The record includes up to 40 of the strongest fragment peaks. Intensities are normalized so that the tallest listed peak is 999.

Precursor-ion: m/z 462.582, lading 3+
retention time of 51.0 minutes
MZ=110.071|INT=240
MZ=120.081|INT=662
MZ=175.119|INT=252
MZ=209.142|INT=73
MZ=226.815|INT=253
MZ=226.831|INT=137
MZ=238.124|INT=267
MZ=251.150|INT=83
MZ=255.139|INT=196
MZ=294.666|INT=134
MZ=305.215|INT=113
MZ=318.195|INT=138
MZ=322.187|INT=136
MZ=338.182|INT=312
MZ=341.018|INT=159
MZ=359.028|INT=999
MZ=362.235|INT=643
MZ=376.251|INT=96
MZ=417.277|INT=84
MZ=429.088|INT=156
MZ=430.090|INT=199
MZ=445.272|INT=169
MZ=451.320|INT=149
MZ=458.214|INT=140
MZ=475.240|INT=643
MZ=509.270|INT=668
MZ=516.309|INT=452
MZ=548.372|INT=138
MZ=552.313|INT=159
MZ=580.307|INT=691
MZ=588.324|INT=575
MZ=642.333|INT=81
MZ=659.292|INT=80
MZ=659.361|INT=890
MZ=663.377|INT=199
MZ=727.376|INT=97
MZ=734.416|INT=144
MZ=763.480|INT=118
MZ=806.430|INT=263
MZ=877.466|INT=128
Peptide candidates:
1. (tmtpro)-GM(ox)AFALHYR (prob. 99%)
Modified residues: a TMTpro tag on the N-terminus and oxidation on M2; Molecular formula: C57[13C]7H97N15[15N]2O15S; Theoretical neutral mass: 1384.7246 Da; Explained intensity: 73%; Cleavages seen: 8 of 8; Precursor neutral mass: 1384.724 Da
Ions assigned: y5+ = 659.361, b3+ = 580.307, b2+ = 509.270, imm. F = 120.081, b1+ = 362.235, y3+ = 475.240, y4+ = 588.324, b3-CH4SO+ = 516.309, y2+ = 338.182, y3++ = 238.124, y6+ = 806.430, y1+ = 175.119, imm. H = 110.071, b4-CH4SO+ = 663.377, b2-CH4SO+ = 445.272, a3+ = 552.313, b5-CH4SO+ = 734.416, y3-NH3+ = 458.214, int. ALH = 322.187, y4++ = 294.666, y7+ = 877.466, intact tag = 305.215, b4+ = 727.376, int. LH = 251.150, y5-NH3+ = 642.333

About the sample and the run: The protease used was trypsin. Which instrument? Orbitrap Fusion Lumos.